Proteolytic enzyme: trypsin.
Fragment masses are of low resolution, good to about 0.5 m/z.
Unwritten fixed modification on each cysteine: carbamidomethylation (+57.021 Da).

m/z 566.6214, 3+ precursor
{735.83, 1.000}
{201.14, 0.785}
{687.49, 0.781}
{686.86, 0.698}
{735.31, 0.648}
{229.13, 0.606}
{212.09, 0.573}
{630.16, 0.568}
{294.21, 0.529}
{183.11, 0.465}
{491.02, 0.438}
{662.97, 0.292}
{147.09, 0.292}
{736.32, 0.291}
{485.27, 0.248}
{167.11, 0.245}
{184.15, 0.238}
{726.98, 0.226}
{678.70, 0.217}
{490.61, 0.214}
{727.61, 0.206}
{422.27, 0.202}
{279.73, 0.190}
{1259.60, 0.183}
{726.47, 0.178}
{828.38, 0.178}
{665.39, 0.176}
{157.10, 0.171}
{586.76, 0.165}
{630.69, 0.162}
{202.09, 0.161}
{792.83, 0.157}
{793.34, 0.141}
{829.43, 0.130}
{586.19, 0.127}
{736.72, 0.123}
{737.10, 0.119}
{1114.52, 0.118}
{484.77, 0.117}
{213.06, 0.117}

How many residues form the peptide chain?
15 amino acid residues.

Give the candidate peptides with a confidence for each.
IDPNSGGTKYNEKFK
Estimated confidence: 99%

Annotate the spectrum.
* 147.09 = y1
* 201.14 = a2
* 229.13 = b2
* 294.21 = y2
* 422.27 = y3
* 491.02 = y13^3
* 586.76 = y10^2
* 630.16 = y11^2
* 665.39 = y5
* 686.86 = y12^2
* 726.47 = y13-H2O^2
* 735.83 = y13^2
* 792.83 = y14^2
* 828.38 = y6
* 1114.52 = y9
* 1259.60 = b12-NH3